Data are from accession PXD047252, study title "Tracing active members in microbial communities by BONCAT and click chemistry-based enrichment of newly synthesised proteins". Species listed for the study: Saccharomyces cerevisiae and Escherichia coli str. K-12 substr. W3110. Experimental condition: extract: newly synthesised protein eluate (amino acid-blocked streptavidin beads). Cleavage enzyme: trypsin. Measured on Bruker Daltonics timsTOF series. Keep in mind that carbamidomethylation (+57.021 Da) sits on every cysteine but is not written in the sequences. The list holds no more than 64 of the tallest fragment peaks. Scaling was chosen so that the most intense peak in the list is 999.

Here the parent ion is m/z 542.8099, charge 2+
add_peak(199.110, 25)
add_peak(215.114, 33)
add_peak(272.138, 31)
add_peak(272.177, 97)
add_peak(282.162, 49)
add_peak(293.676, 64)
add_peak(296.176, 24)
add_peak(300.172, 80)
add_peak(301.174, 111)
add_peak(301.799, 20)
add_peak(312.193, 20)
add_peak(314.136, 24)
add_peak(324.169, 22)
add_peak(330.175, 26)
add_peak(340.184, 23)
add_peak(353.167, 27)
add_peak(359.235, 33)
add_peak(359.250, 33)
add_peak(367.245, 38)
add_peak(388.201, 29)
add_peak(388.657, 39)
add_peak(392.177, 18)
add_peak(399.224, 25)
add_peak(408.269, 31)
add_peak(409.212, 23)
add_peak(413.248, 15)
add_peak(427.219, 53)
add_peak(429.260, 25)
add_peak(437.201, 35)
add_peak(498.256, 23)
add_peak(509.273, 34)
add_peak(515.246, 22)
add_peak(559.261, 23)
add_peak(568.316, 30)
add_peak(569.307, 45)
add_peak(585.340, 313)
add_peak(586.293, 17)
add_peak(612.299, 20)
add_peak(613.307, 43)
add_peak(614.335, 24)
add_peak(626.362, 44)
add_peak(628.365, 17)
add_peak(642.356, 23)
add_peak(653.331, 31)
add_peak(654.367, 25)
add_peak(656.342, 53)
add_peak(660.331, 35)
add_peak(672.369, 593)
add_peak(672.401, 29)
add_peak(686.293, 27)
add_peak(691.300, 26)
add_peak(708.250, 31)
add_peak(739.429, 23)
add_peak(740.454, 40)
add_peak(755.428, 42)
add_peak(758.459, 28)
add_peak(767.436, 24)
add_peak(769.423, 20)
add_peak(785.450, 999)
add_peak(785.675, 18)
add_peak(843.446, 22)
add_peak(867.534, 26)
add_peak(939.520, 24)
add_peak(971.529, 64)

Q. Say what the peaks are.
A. 359.24 y3, 585.34 y5, 672.37 y6, 785.45 y7, 971.53 y8, 300.17 b2, 413.25 b3, 568.32 y5-NH3, 654.37 y6-H2O, 767.44 y7-H2O, 282.16 b2-H2O, 272.18 a2, 314.14 internal-SPE, 340.18 internal-PEI, 427.22 internal-LSPE

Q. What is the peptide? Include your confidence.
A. LWLSPEIAR
Chance of being right: 99%
Alternative assignments: none close

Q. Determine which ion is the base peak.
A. The signal at m/z 785.450 is annotated y7: the last 7 residues (LSPEIAR), charge 1+.

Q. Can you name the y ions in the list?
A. y3, y5, y6, y7 and y8.

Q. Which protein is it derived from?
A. High-affinity zinc uptake system protein ZnuA (znuA, P39172, Escherichia coli), residues 144 to 152.

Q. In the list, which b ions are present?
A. b2 and b3.